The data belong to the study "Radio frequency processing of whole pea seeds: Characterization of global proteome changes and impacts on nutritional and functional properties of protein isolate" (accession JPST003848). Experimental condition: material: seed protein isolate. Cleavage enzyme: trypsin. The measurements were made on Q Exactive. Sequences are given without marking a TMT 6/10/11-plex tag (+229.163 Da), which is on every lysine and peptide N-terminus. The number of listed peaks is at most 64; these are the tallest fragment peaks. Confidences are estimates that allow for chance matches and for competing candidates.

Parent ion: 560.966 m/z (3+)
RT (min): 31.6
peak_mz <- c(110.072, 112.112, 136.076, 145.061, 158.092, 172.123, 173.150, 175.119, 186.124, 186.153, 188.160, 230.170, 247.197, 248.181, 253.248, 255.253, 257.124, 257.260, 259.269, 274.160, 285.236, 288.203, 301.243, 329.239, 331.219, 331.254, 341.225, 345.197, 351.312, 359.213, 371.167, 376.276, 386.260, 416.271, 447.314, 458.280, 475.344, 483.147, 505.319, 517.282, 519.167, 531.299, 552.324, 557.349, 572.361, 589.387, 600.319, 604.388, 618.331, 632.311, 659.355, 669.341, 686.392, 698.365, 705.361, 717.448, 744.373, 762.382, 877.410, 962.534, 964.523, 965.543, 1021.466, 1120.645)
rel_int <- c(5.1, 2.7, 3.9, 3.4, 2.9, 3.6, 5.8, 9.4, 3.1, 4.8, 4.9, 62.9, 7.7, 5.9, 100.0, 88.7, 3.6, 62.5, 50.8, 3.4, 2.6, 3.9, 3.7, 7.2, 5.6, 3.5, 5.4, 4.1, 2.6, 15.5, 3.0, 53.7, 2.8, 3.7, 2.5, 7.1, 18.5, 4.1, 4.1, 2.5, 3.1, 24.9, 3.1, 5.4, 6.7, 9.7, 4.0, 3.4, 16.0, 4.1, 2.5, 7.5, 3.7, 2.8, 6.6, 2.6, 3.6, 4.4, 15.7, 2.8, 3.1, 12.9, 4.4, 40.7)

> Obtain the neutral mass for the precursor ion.
The m/z less the proton mass (1.00728), all multiplied by 3, is 1679.876 Da.

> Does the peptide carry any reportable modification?
No, there is none to report.

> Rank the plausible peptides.
VSDSSGDSGANVK 99%

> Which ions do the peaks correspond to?
230.170,tag ion
301.243,a1
329.239,b1
376.276,y1
416.271,b2
475.344,y2
531.299,b3
572.361,y3-NH3
589.387,y3
600.319,b4-H2O
618.331,b4
705.361,b5
717.448,y5
744.373,b6-H2O
762.382,b6
877.410,b7
1021.466,b9

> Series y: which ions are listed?
y1, y2, y3 and y5.

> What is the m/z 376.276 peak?
The signal at m/z 376.276 is annotated y1: the last residue (K), charge 1+.